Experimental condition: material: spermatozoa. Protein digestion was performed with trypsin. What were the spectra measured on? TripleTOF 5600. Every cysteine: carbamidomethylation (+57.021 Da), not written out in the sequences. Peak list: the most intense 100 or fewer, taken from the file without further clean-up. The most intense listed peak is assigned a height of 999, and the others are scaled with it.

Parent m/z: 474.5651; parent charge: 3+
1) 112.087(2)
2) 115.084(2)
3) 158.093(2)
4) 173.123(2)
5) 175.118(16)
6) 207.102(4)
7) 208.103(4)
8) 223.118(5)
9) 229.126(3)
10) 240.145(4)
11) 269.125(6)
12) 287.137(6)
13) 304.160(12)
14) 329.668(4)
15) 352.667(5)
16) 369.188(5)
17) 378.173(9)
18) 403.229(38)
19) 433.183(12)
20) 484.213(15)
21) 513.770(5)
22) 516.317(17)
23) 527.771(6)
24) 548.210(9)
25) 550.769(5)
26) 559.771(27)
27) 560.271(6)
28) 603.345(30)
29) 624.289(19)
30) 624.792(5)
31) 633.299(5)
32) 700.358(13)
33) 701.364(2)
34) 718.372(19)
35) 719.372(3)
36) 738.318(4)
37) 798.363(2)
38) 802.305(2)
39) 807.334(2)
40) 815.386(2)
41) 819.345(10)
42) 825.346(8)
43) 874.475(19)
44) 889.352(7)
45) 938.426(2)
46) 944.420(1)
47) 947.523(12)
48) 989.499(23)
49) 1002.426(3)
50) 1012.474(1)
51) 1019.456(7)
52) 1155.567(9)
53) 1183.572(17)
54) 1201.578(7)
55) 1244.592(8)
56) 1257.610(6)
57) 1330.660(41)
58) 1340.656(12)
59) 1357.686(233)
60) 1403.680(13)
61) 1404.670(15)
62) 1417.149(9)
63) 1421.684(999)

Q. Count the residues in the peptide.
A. It has 11 residues.

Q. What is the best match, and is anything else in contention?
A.
#1 M(ox)REDRDSLVER - 99%

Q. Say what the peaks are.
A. 175.118: y1, 304.160: y2, 403.229: y3, 516.317: y4, 603.345: y5, 718.372: y6, 874.475: y7, 989.499: y8, 433.183: b3, 548.210: b4, 352.667: b5++, 819.345: b6, 1019.456: b8, 559.771: b9++, 624.289: b10++, 158.093: y1-NH3, 287.137: y2-NH3, 700.358: y6-H2O, 1257.610: y10-NH3, 240.145: b2-CH4SO, 369.188: b3-CH4SO, 484.213: b4-CH4SO, 802.305: b6-NH3, 889.352: b7-NH3, 1002.426: b8-NH3, 550.769: b9-H2O++, 1183.572: b10-CH4SO, 1421.684: precursor, 112.087: R-NH3 immonium, 560.271: b9++ M+1, 624.792: b10++ M+1, 701.364: y6-H2O M+1, 719.372: y6 M+1